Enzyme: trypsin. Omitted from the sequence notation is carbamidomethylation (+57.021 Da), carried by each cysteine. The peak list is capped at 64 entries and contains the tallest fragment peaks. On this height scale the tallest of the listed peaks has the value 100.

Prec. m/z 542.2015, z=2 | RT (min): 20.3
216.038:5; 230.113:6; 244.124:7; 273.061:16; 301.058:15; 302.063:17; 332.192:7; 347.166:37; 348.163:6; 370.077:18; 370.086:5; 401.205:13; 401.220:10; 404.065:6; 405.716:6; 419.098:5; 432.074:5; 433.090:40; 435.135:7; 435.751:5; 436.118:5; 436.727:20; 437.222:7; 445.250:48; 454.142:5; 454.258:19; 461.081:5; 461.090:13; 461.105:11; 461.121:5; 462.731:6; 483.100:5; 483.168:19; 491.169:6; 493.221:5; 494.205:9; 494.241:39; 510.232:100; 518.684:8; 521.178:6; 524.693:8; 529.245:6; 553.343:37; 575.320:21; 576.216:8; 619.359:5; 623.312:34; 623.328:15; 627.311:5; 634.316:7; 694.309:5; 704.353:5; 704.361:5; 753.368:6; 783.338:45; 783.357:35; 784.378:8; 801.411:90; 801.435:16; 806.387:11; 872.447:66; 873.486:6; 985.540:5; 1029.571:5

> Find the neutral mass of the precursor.
Multiplying (m/z − 1.00728) by 2 gives a neutral mass of 1082.388 Da.

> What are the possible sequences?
{"GY(ph)CIYGDR": "99%"}

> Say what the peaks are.
  510.23 y4
  783.34 y6
  433.09 a3
  347.17 y3
  623.31 y5
  273.06 a2
  301.06 b2
  461.09 b3
  494.21 int(CIYG)
  493.22 parent-H3PO4++

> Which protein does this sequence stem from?
E3 ubiquitin-protein ligase makorin-1 (MKRN1, Q9UHC7), residues 96 to 103.

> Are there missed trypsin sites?
No site was missed.

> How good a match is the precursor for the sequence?
The deviation from the calculated m/z of 542.2019 is -0.7 ppm.